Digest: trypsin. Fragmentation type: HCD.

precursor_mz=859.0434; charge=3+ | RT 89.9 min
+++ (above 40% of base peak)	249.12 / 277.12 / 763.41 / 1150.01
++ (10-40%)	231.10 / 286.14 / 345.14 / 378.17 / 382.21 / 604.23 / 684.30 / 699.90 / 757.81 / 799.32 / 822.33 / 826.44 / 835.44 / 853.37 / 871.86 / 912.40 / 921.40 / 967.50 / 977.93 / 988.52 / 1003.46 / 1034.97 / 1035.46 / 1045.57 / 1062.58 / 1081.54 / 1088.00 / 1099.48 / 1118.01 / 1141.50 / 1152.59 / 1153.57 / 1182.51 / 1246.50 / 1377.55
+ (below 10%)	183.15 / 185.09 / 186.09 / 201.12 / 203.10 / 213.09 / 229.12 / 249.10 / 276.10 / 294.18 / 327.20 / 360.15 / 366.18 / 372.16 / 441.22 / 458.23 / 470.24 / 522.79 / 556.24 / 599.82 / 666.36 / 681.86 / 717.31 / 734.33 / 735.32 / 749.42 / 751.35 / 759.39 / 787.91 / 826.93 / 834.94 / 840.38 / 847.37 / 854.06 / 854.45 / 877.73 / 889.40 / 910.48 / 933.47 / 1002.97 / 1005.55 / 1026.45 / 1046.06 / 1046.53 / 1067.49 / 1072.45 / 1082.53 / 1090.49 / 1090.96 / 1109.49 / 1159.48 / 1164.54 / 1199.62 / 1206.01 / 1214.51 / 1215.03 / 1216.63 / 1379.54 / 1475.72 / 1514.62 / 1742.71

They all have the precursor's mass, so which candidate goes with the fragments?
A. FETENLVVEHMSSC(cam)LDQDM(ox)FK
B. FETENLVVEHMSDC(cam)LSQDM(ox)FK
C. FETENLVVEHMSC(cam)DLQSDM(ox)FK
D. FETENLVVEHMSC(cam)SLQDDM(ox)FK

The answer is A. Looking at matched b and y ions, we get 24 for A, 21 for B, 20 for C and 22 for D.

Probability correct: 99%
Annotation:
201.12: VE-CO internal
203.10: ET-CO internal
213.09: ET-H2O internal
229.12: VE internal
231.10: ET internal
249.12: a2
277.12: b2
294.18: y2
327.20: NLV internal
345.14: TEN internal
360.15: b3-H2O
366.18: VEH internal
378.17: b3
441.22: y3
458.23: TENL internal
556.24: y4
604.23: b5-NH3
684.30: y5
717.31: b6-NH3
734.33: b6
757.81: y12 2+
799.32: y6
822.33: y13 2+
853.37: prec-NH3 3+
871.86: y14 2+
889.40: y15-CH4SO 2+
912.40: y7
921.40: y15 2+
977.93: y16 2+
1002.97: y17-CH4SO 2+
1026.45: y17-NH3 2+
1034.97: y17 2+
1067.49: y18-CH4SO 2+
1072.45: y8
1090.49: y18-H2O 2+
1090.96: y18-NH3 2+
1099.48: y18 2+
1118.01: y19-CH4SO 2+
1141.50: y19-NH3 2+
1150.01: y19 2+
1159.48: y9
1182.51: y10-CH4SO
1206.01: b20-H2O 2+
1214.51: y20 2+
1246.50: y10
1377.55: y11
1514.62: y12
1742.71: y14